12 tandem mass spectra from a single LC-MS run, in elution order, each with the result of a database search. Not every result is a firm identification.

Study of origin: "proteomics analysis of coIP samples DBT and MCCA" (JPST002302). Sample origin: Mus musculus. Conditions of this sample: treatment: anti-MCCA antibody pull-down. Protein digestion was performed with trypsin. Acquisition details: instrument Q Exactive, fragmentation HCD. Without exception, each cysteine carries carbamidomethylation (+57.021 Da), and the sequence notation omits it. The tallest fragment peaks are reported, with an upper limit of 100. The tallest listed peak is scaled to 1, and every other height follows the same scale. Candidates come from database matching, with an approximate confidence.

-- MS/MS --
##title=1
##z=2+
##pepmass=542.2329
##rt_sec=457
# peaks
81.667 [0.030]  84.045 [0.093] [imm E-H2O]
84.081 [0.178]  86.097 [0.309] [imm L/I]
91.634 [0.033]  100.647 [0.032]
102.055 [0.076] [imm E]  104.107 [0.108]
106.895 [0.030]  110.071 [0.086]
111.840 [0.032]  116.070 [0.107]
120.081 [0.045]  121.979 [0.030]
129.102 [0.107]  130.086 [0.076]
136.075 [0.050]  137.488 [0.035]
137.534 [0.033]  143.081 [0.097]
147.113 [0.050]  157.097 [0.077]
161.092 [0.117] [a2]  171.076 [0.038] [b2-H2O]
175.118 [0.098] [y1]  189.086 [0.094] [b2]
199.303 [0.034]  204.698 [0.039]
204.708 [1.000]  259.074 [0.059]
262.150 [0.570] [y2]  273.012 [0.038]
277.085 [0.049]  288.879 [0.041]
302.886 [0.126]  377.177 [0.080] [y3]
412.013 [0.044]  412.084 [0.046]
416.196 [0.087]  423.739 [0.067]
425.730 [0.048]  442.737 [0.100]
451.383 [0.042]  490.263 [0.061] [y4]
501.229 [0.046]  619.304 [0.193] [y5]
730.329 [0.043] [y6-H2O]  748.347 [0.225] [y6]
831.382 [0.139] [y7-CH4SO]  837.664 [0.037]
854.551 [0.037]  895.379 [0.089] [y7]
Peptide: STM[+15.9949]Q[+0.9840]ELN[+0.9840]SR
P(correct): 99%
Next best: none in contention

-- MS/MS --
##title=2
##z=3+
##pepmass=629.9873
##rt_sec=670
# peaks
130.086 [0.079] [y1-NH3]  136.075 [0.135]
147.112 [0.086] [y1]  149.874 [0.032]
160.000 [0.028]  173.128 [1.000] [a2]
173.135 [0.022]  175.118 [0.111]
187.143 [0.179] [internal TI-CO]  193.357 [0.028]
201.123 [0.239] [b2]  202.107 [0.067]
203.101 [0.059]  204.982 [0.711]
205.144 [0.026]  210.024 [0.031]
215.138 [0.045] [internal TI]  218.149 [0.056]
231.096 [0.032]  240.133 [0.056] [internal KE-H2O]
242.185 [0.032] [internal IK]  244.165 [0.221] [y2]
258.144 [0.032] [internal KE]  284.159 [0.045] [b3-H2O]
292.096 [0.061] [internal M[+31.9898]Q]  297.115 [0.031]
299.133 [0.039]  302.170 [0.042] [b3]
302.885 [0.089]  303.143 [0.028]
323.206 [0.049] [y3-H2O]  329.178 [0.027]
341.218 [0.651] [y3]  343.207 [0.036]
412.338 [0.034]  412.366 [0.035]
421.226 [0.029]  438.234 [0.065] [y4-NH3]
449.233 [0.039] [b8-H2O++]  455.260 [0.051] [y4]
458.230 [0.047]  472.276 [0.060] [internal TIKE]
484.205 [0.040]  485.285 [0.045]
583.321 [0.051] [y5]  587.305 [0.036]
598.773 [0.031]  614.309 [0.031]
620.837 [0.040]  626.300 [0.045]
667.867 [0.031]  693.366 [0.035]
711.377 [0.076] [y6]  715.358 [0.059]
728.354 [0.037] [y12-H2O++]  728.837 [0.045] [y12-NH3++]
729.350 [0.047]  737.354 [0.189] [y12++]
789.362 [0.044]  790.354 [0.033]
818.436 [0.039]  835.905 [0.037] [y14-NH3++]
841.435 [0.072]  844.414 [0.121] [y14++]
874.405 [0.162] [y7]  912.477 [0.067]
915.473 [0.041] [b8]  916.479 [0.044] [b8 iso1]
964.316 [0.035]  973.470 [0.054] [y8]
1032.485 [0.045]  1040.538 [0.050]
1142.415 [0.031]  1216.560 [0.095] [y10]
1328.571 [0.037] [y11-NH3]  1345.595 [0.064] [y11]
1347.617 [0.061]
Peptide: TVTIKEDQVM[+31.9898]QQNPPK
P(correct): 90%
Next best: none in contention

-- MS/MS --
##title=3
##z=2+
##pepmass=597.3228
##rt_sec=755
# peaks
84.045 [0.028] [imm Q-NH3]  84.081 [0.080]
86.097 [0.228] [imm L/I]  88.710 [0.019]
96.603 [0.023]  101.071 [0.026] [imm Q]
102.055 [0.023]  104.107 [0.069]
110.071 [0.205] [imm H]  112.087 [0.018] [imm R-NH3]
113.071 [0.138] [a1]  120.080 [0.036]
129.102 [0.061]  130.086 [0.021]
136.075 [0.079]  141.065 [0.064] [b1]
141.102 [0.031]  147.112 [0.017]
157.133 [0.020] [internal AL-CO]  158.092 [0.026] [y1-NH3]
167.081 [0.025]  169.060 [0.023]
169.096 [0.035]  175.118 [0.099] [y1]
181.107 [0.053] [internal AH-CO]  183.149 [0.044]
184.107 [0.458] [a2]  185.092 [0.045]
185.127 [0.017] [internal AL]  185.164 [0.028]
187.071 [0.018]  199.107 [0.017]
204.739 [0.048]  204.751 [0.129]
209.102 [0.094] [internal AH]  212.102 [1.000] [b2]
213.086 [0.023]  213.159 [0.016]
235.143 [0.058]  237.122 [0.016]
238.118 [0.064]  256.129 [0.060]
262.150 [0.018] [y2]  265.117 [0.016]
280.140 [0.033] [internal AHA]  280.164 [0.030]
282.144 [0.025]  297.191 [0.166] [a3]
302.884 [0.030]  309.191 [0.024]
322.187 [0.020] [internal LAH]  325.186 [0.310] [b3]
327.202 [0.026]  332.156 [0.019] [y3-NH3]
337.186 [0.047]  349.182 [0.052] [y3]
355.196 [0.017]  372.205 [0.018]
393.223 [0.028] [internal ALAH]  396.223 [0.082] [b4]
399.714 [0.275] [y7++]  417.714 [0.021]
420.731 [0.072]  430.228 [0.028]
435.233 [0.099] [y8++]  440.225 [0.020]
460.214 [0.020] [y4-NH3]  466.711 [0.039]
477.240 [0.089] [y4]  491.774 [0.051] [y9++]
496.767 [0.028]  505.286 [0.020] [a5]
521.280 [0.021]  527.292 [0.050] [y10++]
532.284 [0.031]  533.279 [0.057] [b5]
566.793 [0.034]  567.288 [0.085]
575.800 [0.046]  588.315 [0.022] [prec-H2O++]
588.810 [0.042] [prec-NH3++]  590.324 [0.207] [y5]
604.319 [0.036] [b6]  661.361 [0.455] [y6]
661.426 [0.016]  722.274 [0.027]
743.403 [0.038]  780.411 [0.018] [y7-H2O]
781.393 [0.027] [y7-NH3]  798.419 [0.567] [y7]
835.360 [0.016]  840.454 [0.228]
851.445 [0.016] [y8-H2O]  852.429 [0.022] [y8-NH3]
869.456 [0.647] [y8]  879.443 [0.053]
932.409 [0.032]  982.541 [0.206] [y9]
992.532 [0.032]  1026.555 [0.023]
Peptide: [+26.0157]-NALAHALQSSR
P(correct): 90%
Next best: none in contention

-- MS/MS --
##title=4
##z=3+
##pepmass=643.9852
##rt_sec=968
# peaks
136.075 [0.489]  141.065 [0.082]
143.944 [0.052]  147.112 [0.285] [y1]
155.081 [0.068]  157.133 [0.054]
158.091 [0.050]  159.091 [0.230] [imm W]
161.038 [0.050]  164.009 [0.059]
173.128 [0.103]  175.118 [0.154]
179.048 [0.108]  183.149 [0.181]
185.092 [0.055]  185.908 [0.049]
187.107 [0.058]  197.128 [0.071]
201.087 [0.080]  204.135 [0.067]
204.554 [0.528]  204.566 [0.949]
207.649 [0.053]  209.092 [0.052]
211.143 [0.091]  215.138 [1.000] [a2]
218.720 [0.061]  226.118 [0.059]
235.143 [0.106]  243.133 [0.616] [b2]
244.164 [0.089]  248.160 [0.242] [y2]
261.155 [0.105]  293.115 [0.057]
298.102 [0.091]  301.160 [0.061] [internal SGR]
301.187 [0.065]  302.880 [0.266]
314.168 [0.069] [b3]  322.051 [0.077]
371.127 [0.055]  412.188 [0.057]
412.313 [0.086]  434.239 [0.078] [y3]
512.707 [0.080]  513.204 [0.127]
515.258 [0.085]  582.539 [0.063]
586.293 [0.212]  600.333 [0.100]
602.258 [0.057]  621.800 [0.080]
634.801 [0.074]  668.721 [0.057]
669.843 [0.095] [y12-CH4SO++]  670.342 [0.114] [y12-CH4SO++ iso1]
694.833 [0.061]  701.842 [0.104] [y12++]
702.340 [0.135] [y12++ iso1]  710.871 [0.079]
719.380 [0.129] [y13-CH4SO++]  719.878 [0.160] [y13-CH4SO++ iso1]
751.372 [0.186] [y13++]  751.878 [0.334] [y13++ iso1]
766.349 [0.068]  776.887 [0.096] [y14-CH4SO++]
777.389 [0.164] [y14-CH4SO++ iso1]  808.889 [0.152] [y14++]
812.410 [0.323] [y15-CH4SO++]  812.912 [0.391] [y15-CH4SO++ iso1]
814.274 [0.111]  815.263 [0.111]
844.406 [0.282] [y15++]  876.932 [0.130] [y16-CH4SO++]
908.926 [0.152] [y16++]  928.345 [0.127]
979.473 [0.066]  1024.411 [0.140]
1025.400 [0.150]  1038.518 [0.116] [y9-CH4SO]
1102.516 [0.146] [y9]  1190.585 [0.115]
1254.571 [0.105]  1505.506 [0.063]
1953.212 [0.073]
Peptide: LEADVSGRPPPTM[+15.9949]EWTK
P(correct): 55%
Next best: LEADVSGRP[+15.9949]PPTMEWTK (confidence 10%); LEADVSGRPP[+15.9949]PTMEWTK (confidence 10%); something unlisted (confidence 25%)

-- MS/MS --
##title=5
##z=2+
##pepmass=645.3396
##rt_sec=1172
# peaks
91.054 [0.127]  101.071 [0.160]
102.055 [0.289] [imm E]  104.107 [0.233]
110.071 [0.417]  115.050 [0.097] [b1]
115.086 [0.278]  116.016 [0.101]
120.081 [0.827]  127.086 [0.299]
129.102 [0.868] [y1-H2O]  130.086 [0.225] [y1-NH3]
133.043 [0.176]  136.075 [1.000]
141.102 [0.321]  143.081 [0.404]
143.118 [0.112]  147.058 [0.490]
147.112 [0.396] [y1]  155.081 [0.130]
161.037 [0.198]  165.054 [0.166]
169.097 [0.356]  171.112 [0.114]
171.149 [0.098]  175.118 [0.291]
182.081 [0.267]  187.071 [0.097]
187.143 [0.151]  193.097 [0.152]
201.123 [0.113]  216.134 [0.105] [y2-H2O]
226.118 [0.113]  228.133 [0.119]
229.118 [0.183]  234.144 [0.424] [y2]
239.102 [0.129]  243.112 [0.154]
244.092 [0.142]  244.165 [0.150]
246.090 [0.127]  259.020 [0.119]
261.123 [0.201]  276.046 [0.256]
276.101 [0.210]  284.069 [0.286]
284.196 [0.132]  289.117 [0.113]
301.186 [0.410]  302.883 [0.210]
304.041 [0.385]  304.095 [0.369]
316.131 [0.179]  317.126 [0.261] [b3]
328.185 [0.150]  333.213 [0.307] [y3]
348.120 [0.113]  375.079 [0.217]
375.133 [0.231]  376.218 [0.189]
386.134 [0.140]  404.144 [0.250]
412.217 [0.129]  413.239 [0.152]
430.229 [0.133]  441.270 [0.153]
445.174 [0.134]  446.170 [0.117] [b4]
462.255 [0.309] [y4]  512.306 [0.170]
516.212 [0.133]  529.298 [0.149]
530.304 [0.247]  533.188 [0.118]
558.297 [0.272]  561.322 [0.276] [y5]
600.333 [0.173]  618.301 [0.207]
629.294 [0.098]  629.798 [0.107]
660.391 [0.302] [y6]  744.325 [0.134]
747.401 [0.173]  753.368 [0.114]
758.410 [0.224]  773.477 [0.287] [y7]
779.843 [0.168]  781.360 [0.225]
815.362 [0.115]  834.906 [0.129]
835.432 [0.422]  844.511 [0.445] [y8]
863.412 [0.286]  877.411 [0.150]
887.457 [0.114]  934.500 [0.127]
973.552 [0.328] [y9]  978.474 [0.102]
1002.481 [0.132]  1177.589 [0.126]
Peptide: [+43.0058]-AAMEALVVEVSK
P(correct): 70%
Next best: something unlisted (confidence 30%)

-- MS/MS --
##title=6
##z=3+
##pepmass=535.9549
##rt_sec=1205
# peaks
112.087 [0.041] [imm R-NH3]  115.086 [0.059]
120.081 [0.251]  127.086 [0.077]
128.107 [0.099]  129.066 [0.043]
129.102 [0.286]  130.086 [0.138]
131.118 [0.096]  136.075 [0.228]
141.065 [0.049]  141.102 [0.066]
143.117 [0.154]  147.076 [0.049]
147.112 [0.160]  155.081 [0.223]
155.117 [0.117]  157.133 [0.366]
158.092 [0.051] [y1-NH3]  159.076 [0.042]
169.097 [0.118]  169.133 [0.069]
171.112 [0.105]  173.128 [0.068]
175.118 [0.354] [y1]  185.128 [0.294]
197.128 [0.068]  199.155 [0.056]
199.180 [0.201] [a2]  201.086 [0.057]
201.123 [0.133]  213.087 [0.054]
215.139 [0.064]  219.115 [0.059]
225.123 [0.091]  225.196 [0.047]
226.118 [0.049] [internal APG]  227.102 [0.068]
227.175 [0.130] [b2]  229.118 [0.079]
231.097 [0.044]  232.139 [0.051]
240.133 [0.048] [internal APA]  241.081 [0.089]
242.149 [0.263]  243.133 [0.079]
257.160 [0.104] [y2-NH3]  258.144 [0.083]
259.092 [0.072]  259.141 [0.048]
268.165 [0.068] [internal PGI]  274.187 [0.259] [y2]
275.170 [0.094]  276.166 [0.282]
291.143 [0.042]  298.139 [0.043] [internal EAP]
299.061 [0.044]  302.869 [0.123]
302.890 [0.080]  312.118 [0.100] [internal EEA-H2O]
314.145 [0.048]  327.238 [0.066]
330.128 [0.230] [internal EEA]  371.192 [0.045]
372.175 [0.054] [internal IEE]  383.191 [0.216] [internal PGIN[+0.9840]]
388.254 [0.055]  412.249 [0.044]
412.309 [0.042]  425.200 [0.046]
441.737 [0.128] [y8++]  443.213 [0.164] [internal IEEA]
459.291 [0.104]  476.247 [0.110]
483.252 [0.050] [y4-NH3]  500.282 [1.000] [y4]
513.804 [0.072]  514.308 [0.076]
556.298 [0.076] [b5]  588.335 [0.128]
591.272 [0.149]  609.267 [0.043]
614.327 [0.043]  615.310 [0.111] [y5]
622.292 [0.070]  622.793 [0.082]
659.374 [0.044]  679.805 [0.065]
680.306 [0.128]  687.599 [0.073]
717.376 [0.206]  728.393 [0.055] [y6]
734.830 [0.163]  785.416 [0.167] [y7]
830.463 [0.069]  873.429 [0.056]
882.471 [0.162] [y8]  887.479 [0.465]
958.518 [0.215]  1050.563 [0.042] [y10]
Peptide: IIEEAPAPGIN[+0.9840]PEVR
P(correct): 98%
Next best: none in contention

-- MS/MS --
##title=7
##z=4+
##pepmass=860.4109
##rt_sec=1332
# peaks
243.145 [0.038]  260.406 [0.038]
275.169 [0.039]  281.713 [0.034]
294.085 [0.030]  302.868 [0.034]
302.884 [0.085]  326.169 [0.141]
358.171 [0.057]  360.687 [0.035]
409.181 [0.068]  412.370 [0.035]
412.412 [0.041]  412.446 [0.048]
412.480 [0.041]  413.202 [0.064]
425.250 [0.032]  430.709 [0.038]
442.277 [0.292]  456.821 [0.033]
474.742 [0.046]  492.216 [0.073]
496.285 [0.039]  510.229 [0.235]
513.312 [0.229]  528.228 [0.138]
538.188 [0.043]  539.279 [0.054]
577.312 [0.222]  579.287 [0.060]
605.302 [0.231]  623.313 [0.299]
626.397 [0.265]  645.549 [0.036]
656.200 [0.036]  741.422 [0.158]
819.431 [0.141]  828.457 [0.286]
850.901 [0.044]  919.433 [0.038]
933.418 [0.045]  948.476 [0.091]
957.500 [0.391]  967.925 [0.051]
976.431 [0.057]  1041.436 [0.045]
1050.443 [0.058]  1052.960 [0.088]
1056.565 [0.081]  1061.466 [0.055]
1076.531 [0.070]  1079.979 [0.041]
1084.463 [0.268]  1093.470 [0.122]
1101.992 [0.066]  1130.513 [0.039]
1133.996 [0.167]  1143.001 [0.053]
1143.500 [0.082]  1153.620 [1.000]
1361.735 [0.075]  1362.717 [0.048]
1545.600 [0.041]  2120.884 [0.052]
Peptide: none found

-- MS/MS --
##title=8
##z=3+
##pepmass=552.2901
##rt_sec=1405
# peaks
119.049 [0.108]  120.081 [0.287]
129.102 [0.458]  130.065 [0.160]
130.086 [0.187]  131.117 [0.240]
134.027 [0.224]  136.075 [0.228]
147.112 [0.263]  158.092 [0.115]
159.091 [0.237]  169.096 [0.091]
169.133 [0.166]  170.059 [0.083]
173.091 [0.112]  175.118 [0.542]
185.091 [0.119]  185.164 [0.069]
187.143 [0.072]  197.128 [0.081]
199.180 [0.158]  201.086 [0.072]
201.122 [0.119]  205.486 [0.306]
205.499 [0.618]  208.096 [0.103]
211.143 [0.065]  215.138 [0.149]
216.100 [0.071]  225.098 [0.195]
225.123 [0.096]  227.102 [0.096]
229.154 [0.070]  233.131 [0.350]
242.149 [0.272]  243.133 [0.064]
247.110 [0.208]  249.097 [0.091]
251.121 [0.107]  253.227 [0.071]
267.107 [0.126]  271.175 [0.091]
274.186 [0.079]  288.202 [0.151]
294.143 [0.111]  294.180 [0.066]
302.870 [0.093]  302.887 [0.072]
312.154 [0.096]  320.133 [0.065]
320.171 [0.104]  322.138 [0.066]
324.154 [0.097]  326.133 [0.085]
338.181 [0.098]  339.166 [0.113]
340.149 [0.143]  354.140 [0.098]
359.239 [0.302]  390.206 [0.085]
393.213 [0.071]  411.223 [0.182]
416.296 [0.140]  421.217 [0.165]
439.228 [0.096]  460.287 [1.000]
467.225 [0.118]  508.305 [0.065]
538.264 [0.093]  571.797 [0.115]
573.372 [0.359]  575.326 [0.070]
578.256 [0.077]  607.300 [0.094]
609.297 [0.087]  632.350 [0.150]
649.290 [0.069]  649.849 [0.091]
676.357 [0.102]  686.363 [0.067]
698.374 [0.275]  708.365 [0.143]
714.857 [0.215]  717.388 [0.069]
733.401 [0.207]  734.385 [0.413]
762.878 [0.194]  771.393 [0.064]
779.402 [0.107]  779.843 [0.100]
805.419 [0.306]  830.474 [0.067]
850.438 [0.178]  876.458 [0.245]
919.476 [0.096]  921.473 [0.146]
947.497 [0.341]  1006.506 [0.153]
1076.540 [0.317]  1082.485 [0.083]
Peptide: no peptide assigned

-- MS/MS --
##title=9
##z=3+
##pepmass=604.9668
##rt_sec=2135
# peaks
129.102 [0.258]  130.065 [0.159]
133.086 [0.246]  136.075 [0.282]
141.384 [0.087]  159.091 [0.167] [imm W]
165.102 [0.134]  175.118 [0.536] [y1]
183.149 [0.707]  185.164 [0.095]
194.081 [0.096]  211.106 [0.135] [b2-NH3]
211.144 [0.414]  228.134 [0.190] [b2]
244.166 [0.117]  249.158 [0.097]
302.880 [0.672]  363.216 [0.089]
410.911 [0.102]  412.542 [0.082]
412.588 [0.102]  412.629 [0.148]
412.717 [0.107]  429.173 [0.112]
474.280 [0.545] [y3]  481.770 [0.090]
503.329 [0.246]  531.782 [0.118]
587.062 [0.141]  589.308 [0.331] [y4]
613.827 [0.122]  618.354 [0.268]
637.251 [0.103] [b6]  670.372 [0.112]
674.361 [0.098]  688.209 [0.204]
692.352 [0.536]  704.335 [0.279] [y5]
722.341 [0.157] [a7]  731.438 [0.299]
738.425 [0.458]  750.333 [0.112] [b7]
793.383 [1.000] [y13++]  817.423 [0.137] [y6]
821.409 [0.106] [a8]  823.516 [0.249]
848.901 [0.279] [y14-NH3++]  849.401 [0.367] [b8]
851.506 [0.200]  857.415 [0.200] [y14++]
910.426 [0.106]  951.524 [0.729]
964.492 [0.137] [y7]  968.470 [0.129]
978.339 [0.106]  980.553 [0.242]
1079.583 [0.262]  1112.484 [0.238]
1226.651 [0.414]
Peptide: VQSDGQIVFIDDWIR with a sodium ion in place of a proton (+21.982 Da) (unlocalised)
P(correct): 90%
Next best: none in contention

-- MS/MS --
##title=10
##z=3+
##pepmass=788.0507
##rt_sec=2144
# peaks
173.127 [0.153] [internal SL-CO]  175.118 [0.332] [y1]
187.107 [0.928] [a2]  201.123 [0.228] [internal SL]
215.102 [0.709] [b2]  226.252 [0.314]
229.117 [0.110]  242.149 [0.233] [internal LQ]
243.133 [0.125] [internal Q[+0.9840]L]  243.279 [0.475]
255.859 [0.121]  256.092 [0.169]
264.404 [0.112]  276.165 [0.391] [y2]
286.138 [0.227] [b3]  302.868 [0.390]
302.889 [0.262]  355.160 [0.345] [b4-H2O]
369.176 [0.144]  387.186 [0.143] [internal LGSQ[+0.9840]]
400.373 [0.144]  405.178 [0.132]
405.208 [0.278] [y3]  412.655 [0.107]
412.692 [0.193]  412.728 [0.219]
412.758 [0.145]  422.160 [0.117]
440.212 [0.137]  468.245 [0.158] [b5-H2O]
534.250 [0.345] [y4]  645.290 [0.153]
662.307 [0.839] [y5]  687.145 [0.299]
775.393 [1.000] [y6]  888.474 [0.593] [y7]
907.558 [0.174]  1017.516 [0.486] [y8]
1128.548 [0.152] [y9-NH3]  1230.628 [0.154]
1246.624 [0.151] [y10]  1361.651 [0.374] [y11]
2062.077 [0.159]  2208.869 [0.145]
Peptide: DVASLGSQ[+0.9840]LQDTQELLQEETR via the M+1 peak
P(correct): 55%
Next best: DVASLGSQLQ[+0.9840]DTQELLQEETR via the M+1 peak (confidence 35%)

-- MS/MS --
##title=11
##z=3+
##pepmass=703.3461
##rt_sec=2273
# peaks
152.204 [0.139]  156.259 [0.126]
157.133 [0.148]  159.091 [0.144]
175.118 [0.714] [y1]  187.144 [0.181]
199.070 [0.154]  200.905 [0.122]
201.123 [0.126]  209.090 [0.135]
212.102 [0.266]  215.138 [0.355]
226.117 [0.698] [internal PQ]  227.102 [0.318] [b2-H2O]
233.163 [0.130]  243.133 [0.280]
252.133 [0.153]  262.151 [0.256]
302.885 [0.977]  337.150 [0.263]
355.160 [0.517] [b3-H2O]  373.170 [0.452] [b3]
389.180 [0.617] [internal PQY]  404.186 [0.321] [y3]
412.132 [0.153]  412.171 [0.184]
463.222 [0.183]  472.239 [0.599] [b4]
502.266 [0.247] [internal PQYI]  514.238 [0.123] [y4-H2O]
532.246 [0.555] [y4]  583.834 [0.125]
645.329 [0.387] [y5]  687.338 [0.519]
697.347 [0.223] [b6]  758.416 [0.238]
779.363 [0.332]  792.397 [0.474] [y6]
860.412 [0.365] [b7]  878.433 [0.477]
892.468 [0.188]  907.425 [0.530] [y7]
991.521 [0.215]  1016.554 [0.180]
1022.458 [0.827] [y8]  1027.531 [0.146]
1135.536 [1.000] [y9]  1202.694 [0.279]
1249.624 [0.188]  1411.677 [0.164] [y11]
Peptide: [+42.0106]-TTQVPQYILDDFIQNDR
P(correct): 90%
Next best: none in contention

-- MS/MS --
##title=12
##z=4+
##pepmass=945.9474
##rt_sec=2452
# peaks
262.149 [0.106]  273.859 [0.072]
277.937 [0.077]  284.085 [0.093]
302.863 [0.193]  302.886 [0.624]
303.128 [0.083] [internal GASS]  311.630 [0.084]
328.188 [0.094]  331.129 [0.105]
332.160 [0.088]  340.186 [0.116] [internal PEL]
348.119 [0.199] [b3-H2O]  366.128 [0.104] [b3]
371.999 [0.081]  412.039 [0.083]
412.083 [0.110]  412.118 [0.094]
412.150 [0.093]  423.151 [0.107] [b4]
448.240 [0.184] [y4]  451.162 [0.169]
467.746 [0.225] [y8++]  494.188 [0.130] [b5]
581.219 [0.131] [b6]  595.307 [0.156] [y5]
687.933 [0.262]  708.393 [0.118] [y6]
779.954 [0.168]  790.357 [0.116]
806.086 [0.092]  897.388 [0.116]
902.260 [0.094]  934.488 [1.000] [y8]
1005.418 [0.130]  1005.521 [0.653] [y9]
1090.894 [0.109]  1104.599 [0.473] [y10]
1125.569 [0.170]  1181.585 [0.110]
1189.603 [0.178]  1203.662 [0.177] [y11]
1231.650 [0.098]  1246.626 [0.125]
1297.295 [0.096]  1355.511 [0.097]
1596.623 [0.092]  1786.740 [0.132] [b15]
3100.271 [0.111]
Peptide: DSYGASSPWCDYQLRPNFTIAM[+15.9949]VVAPELFTAEK via the M+1 peak
P(correct): 65%
Next best: DSYGASSPW[+15.9949]CDYQLRPNFTIAMVVAPELFTAEK via the M+1 peak (confidence 10%); DSYGASSPWCDYQLRP[+15.9949]NFTIAMVVAPELFTAEK via the M+1 peak (confidence 5%); something unlisted (confidence 20%)